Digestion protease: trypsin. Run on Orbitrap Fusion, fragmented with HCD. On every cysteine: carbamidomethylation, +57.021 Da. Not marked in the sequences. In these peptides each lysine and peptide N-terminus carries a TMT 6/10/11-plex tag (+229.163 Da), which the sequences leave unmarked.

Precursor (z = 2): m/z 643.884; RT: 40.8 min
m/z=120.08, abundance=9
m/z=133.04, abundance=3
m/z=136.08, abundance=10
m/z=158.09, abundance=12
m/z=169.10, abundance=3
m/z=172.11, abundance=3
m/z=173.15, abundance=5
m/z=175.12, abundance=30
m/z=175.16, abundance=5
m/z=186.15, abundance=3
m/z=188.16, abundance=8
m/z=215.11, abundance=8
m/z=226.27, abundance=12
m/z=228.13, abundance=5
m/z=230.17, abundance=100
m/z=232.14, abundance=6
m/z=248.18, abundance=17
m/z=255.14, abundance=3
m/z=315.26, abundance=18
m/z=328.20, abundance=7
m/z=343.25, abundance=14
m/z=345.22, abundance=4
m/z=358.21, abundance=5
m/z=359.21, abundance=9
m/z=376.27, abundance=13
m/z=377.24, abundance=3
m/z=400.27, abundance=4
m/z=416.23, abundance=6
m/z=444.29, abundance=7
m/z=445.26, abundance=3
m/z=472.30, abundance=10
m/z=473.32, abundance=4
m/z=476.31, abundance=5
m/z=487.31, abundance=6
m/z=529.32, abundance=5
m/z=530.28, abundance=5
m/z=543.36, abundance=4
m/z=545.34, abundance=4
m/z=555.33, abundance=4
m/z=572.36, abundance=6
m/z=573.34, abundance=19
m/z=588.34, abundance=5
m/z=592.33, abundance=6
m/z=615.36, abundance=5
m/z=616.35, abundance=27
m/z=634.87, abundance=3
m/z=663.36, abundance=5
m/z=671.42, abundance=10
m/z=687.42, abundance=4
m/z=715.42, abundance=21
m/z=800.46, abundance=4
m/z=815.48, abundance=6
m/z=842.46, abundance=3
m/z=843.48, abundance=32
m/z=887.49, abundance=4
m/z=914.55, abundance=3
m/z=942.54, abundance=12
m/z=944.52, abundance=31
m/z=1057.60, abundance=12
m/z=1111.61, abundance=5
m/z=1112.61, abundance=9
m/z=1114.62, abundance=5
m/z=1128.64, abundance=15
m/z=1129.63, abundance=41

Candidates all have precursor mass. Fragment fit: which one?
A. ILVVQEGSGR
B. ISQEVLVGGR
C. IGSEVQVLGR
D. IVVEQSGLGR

C fits best. b and y ions that find a matching peak: 4 for A, 4 for B, 16 for C and 6 for D.

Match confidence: almost certain, 99%
Fragment annotation:
- whole tag, 230.17
- b6, 843.48
- y9, 944.52
- y1, 175.12
- b4, 616.35
- b5, 715.42
- a1, 315.26
- b1, 343.25
- b7, 942.54
- y1-NH3, 158.09
- y6, 671.42
- y2-NH3, 215.11
- y4, 444.29
- y3-NH3, 328.20
- a6, 815.48
- y2, 232.14
- y5, 572.36
- b3, 487.31
- internal VQ, 228.13
- y3, 345.22
- y7, 800.46
- y5-NH3, 555.33
- a5, 687.42
- b2, 400.27
- y8, 887.49
- precursor-H2O²⁺, 634.87
- a7, 914.55